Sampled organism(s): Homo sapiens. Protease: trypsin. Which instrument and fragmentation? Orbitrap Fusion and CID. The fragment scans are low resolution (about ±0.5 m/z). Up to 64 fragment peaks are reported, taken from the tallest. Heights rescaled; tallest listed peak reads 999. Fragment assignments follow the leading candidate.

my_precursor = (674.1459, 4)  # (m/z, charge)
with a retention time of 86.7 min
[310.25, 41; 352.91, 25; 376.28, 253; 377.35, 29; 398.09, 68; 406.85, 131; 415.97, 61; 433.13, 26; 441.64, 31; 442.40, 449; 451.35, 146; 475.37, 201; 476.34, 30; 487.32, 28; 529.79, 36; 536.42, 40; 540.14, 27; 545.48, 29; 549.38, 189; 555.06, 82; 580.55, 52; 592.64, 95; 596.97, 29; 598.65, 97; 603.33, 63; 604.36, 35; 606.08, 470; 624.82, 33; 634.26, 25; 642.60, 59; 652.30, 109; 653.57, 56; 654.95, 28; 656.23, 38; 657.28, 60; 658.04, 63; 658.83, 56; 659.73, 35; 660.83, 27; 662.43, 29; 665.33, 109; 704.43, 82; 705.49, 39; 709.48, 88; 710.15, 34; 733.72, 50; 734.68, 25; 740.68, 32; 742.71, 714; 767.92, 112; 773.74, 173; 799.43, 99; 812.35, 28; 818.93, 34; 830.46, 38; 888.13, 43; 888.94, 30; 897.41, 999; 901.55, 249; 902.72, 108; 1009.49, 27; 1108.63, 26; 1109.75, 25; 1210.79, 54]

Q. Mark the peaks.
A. 376.28 is y(1), 377.35 is y(1) isotope, 451.35 is b(8)++, 475.37 is y(2), 476.34 is y(2) isotope, 487.32 is b(3), 529.79 is y(8)++, 549.38 is b(10)++, 592.64 is y(15)-H2O+++ or y(15)-NH3+++, 598.65 is y(15)+++, 603.33 is y(3), 606.08 is b(11)++, 665.33 is y(10)++, 704.43 is y(4), 705.49 is y(4) isotope, 742.71 is y(12)++, 767.92 is b(14)++, 799.43 is y(13)++, 830.46 is b(7), 897.41 is y(15)++, 901.55 is b(8), 902.72 is b(8) isotope, 1210.79 is b(11)

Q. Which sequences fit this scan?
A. (tmt)-GSLGQGTAPVLPGK(ac)TGPTVTQVK(tmt) - 99%

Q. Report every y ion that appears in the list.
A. y1, y2, y3, y4, y8, y10, y12, y13 and y15.